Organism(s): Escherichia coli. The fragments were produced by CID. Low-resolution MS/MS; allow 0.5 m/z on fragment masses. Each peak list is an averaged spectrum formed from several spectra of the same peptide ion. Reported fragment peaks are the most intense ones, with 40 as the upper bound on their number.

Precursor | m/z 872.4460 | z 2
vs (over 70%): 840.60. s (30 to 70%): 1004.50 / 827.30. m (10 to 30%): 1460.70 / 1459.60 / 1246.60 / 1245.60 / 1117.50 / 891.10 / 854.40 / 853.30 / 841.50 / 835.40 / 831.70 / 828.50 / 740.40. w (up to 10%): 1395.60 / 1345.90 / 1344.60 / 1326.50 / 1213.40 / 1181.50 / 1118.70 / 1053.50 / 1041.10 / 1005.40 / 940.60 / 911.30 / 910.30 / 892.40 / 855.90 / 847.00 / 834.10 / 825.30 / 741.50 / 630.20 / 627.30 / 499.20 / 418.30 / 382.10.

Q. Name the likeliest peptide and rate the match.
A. HFDVQLLGGM[+15.9949]VLNER
Estimated confidence: near certain, 99%

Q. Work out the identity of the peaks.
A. {"y5": 630.20, "y8": 891.10, "y9": 1004.50, "y10": 1117.50, "y11": 1245.60, "y12": 1344.60, "y13": 1459.60, "b4": 499.20, "b5": 627.30, "b6": 740.40, "b7": 853.30, "b8": 910.30, "b11": 1213.40, "b3-H2O": 382.10, "b7-H2O": 835.40, "b8-H2O": 892.40, "a7": 825.30, "b6 iso1": 741.50, "y9 iso1": 1005.40, "y10 iso1": 1118.70, "y11 iso1": 1246.60, "y13 iso1": 1460.70}

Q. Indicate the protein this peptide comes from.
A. Protein translocase subunit SecA (secA, P10408), residues 83 to 97.

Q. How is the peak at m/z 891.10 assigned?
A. The peak at m/z 891.10 belongs to y8, i.e. the last 8 residues (GGMVLNER), charge 1+.